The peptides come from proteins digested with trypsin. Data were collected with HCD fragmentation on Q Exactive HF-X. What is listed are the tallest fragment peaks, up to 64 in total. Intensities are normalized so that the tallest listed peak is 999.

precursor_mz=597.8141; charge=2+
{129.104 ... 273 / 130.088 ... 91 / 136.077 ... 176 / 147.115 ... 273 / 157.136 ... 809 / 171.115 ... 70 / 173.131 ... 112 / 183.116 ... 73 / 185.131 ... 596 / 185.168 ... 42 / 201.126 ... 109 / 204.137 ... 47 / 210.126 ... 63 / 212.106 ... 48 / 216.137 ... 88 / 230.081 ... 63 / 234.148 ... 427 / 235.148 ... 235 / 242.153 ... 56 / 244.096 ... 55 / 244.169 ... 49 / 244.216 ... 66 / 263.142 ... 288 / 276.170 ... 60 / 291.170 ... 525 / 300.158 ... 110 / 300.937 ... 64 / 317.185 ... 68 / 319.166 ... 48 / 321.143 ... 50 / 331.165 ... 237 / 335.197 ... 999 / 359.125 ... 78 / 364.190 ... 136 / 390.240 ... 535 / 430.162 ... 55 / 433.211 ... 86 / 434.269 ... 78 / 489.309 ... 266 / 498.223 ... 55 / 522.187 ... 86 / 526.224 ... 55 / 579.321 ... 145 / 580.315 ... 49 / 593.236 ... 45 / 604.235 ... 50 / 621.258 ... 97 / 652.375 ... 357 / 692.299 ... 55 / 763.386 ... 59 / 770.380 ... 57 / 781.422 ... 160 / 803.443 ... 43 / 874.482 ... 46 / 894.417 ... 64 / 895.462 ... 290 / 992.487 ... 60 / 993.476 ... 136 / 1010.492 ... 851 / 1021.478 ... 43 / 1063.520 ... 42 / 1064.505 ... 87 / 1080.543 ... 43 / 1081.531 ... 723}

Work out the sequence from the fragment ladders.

The precursor's neutral mass is 1193.614 Da, given m/z 597.8141 and charge 2+.

y series, C-terminal end first, starting from the mass of water plus a proton (19.018):
y1 147.115: +128.097 = K
y2 234.148: +87.033 = S
y3 291.170: +57.022 = G
y4 390.240: +99.070 = V
y5 489.309: +99.069 = V
y6 652.375: +163.066 = Y
y7 781.422: +129.047 = E
y8 895.462: +114.040 = N
y9 1010.492: +115.030 = D
y10 1081.531: +71.039 = A
From the last y ion to the intact peptide (MH+): 113.09 = L/I

Starting from a proton (1.007), the b series reads from the N-terminus:
b2 185.131: +184.124 = possibly A + L/I
b3 300.158: +115.027 = D

Peptide match IADNEYVVGSK; calc. mass 1193.593 Da. These steps cannot tell L from I.

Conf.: 0.99
Peak identities:
mz,ion
129.104,y1-H2O
130.088,y1-NH3
136.077,immonium Y
147.115,y1
157.136,a2
185.131,b2
216.137,y2-H2O
230.081,internal-DN
234.148,y2
235.148,internal-YV-CO
244.096,internal-NE
263.142,internal-YV
291.170,y3
300.158,b3
359.125,internal-DNE
390.240,y4
430.162,internal-ADNE
489.309,y5
522.187,internal-DNEY
526.224,b5-NH3
652.375,y6
781.422,y7
895.462,y8
992.487,y9-H2O
1010.492,y9
1063.520,y10-H2O
1064.505,y10-NH3
1081.531,y10